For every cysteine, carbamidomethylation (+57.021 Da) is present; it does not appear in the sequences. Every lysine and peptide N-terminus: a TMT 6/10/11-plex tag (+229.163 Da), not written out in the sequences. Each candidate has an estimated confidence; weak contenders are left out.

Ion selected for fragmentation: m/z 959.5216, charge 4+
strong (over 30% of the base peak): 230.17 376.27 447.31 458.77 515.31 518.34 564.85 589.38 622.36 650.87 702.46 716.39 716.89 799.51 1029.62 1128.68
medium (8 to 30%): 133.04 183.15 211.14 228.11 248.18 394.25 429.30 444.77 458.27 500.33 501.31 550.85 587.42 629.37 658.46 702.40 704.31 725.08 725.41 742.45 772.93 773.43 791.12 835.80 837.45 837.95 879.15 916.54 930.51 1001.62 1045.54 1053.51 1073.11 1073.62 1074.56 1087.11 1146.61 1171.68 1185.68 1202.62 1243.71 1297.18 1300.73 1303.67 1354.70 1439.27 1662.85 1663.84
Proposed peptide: KAEEIVN[Deamidated]GMIEAAKPVYTQDCPLAAAK (confidence 99%)
Calculated monoisotopic mass: 3834.1083 Da | Error: -13.3 ppm | Backbone bonds with an ion: 21 of 26 | Protein's organism: Mus musculus
Fragment assignments: 133.04 [imm(C(cam))], 183.15 [internal-PL-CO], 211.14 [internal-PL], 230.17 [tag ion], 376.27 [y1], 394.25 [b3^2], 429.30 [y2-H2O], 447.31 [y2], 458.77 [b4^2], 500.33 [y3-H2O], 501.31 [y3-NH3], 515.31 [b5^2], 518.34 [y3], 564.85 [b6^2], 587.42 [b1], 589.38 [y4], 622.36 [b7^2], 629.37 [internal-EAAK], 650.87 [b8^2], 658.46 [b2], 702.46 [y5], 704.31 [internal-PVYTQD], 716.39 [b9^2], 716.89 [b9^2 iso1], 725.08 [b14^3], 725.41 [b14^3 iso1], 772.93 [b10^2], 773.43 [b10^2 iso1], 799.51 [y6], 837.45 [b11^2], 837.95 [b11^2 iso1], 916.54 [b4], 1001.62 [a5], 1029.62 [b5], 1074.56 [y8], 1087.11 [b14^2], 1128.68 [b6], 1202.62 [y9], 1243.71 [b7], 1300.73 [b8], 1303.67 [y10], 1662.85 [y13], 1663.84 [y13 iso1]

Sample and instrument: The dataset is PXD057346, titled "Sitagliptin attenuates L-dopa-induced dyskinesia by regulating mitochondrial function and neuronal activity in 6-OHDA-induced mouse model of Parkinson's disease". The sample material stems from Mus musculus. Striatal proteins digested on S-Trap with trypsin/LysC, TMT 11-plex labelled, pooled, high-pH reversed-phase fractionated into 24 fractions; nanoLC on C18 with Orbitrap Exploris 240 plus FAIMS Pro (CV -45/-60), HCD MS/MS. Sample conditions: run type: fraction series; material: striatum; mixed conditions: vehicle + L-dopa and sitagliptin + L-dopa; fraction: fraction 03. The proteins were cleaved with trypsin. Instrument: Orbitrap Exploris 240, HCD.